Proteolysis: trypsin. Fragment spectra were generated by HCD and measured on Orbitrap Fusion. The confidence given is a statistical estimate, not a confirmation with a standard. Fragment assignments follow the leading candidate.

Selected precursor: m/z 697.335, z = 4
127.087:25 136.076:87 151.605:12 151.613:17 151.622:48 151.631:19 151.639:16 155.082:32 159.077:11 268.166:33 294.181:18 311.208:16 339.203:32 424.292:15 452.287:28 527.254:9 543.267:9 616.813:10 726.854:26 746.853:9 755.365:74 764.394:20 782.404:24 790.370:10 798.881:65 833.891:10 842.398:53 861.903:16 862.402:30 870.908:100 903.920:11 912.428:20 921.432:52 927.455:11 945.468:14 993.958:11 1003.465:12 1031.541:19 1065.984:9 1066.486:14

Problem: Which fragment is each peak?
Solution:
a2 127.09
Y immonium 136.08
b2 155.08
internal TG 159.08
b3 268.17
y2 294.18
a4 311.21
b4 339.20
a5 424.29
b5 452.29
y10²⁺ 616.81
y12²⁺ 726.85
y13-NH3²⁺ 746.85
y13²⁺ 755.37
b9-H2O 764.39
b9 782.40
y14-NH3²⁺ 790.37
y14²⁺ 798.88
y15-NH3²⁺ 833.89
y15²⁺ 842.40
y16-H2O²⁺ 861.90
y16-NH3²⁺ 862.40
y16²⁺ 870.91
y17-H2O²⁺ 912.43
y17²⁺ 921.43
b10-H2O 927.46
b10 945.47
y18-H2O²⁺ 993.96
y8 1031.54
y20-H2O²⁺ 1065.98
y20-NH3²⁺ 1066.49

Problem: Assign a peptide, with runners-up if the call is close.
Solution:
- GPLAIDAGSYTGSSGGYNSPHNKNFFK | near certain